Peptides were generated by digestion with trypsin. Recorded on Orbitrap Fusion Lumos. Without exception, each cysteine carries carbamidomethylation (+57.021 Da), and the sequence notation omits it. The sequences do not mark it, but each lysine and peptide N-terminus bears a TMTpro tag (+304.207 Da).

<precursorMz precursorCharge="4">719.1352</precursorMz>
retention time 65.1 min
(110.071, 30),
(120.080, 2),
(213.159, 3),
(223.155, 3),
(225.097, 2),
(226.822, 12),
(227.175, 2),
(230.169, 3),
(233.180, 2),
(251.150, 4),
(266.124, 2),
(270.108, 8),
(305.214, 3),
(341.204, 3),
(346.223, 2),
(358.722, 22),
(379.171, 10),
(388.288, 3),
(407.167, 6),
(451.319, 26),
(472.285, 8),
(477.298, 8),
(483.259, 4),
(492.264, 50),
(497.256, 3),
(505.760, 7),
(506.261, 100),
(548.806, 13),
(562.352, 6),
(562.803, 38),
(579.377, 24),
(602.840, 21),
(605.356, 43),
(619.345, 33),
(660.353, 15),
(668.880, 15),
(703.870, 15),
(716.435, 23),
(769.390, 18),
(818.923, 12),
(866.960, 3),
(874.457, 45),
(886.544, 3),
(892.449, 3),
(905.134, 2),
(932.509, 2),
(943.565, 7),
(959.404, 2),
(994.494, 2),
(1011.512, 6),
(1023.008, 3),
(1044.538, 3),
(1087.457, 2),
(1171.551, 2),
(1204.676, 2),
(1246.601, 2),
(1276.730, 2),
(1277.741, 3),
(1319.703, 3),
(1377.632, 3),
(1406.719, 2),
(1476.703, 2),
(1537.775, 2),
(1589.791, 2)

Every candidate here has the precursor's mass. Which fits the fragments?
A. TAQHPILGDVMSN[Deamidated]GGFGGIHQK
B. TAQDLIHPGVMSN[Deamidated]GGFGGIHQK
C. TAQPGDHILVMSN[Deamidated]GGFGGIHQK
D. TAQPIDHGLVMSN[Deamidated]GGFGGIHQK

C
Counting the matched b and y ions gives 23 for A, 23 for B, 27 for C and 24 for D.

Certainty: firm, 99%
Ion assignments: 451.319 -> y1 +K; 579.377 -> y2 +Q; 716.435 -> y3 +H; 358.722 -> y3++; 886.544 -> y5 +GI; 943.565 -> y6 +G; 472.285 -> y6++; 1204.676 -> y9 +GGF; 602.840 -> y9++; 1319.703 -> y10 +N[Deamidated]; 660.353 -> y10++; 1406.719 -> y11 +S; 703.870 -> y11++; 1537.775 -> y12 +M; 769.390 -> y12++; 818.923 -> y13++ +V; 477.298 -> b2 +TA; 605.356 -> b3 +Q; 874.457 -> b6 +PGD; 1011.512 -> b7 +H; 506.261 -> b7++; 562.803 -> b8++ +I; 619.345 -> b9++ +L; 668.880 -> b10++ +V; 892.449 -> b15++; 994.494 -> b17++ +FG; 1023.008 -> b18++ +G; 562.352 -> y2-NH3; 866.960 -> y14-NH3++; 497.256 -> b7-H2O++; 213.159 -> LV internal; 223.155 -> HI-CO internal; 227.175 -> IL internal; 251.150 -> HI internal; 266.124 -> HQ internal; 270.108 -> PGD internal; 407.167 -> PGDH internal; 110.071 -> imm. H; 120.080 -> imm. F; 305.214 -> whole tag